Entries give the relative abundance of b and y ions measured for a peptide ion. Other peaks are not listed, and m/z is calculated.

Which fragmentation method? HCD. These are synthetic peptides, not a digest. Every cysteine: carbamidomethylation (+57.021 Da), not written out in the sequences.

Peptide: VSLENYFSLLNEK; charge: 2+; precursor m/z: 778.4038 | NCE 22
(147.113, 8%) "y1"
(187.108, 18%) "b2"
(276.155, 14%) "y2"
(300.192, 9%) "b3"
(390.198, 57%) "y3"
(429.234, 32%) "b4"
(503.282, 32%) "y4"
(543.277, 15%) "b5"
(564.290, 2%) "y9^2"
(616.366, 18%) "y5"
(628.812, 5%) "y10^2"
(685.354, 52%) "y11^2"
(703.398, 60%) "y6"
(706.341, 23%) "b6"
(728.870, 18%) "y12^2"
(850.467, 100%) "y7"
(853.409, 10%) "b7"
(940.441, 3%) "b8"
(1013.530, 34%) "y8"
(1053.525, 6%) "b9"
(1127.573, 54%) "y9"
(1166.609, 9%) "b10"
(1256.616, 33%) "y10"
(1280.652, 3%) "b11"
(1369.700, 10%) "y11"
(1409.695, 3%) "b12"
(1456.732, 6%) "y12"

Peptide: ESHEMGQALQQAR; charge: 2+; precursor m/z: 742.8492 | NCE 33
(175.119, 16%) "y1"
(246.156, 9%) "y2"
(336.126, 54%) "b6^2"
(354.141, 49%) "b3"
(374.215, 14%) "y3"
(483.183, 48%) "b4"
(502.273, 20%) "y4"
(614.224, 12%) "b5"
(615.357, 20%) "y5"
(634.812, 63%) "y11^2"
(671.245, 6%) "b6"
(678.328, 12%) "y12^2"
(686.394, 34%) "y6"
(799.304, 6%) "b7"
(814.453, 15%) "y7"
(870.341, 7%) "b8"
(871.474, 97%) "y8"
(983.425, 4%) "b9"
(1002.515, 100%) "y9"
(1111.484, 1%) "b10"
(1131.557, 71%) "y10"
(1268.616, 3%) "y11"

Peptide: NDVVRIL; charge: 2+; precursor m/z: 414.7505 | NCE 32
(132.102, 8%) "y1"
(230.077, 24%) "b2"
(245.186, 4%) "y2"
(329.146, 6%) "b3"
(401.287, 32%) "y3"
(500.355, 100%) "y4"
(584.315, 3%) "b5"
(599.424, 48%) "y5"
(714.451, 22%) "y6"

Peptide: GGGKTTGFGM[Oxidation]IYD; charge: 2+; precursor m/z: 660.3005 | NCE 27
(134.045, 2%) "y1"
(297.108, 100%) "y2"
(300.167, 7%) "b4"
(382.190, 7%) "b9^2"
(401.214, 6%) "b5"
(410.192, 10%) "y3"
(455.708, 68%) "b10^2"
(502.262, 12%) "b6"
(512.250, 22%) "b11^2"
(559.283, 7%) "b7"
(593.782, 7%) "b12^2"
(614.249, 4%) "y5"
(706.352, 21%) "b8"
(761.317, 2%) "y6"
(763.373, 18%) "b9"
(818.339, 3%) "y7"
(910.409, 63%) "b10"
(919.387, 2%) "y8"
(1020.434, 1%) "y9"
(1023.493, 77%) "b11"

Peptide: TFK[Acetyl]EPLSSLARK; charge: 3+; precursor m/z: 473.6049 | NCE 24
(249.123, 13%) "b2"
(287.687, 4%) "y5^2"
(323.166, 4%) "b5^2"
(331.203, 8%) "y6^2"
(374.251, 6%) "y3"
(379.708, 2%) "b6^2"
(419.229, 6%) "b3"
(423.224, 2%) "b7^2"
(436.272, 16%) "y8^2"
(487.335, 5%) "y4"
(500.793, 13%) "y9^2"
(548.271, 10%) "b4"
(574.367, 12%) "y5"
(585.846, 100%) "y10^2"
(645.324, 9%) "b5"
(659.380, 15%) "y11^2"
(661.399, 27%) "y6"
(758.408, 3%) "b6"
(774.483, 2%) "y7"
(871.536, 16%) "y8"
(1000.579, 2%) "y9"

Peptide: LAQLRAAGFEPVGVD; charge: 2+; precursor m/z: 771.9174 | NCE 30
(185.128, 4%) "b2"
(233.113, 6%) "y2"
(290.135, 6%) "y3"
(313.187, 6%) "b3"
(389.203, 2%) "y4"
(426.271, 1%) "b4"
(464.772, 4%) "b9^2"
(486.256, 42%) "y5"
(529.293, 12%) "b10^2"
(577.819, 15%) "b11^2"
(582.372, 6%) "b5"
(615.298, 3%) "y6"
(627.354, 3%) "b12^2"
(653.409, 4%) "b6"
(655.864, 8%) "b13^2"
(724.446, 16%) "b7"
(781.468, 8%) "b8"
(928.536, 23%) "b9"
(1057.579, 100%) "b10"
(1117.564, 2%) "y11"
(1230.648, 2%) "y12"
(1253.700, 15%) "b12"
(1310.722, 20%) "b13"
(1358.706, 1%) "y13"

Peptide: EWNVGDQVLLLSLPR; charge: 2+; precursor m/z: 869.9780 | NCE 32
(175.119, 5%) "y1"
(272.172, 32%) "y2"
(316.129, 19%) "b2"
(385.256, 13%) "y3"
(430.172, 27%) "b3"
(472.288, 39%) "y4"
(529.241, 4%) "b4"
(585.372, 35%) "y5"
(698.456, 28%) "y6"
(811.540, 40%) "y7"
(829.348, 2%) "b7"
(910.608, 19%) "y8"
(928.416, 2%) "b8"
(1038.667, 20%) "y9"
(1041.500, 2%) "b9"
(1153.694, 16%) "y10"
(1210.715, 100%) "y11"
(1309.784, 21%) "y12"
(1423.827, 12%) "y13"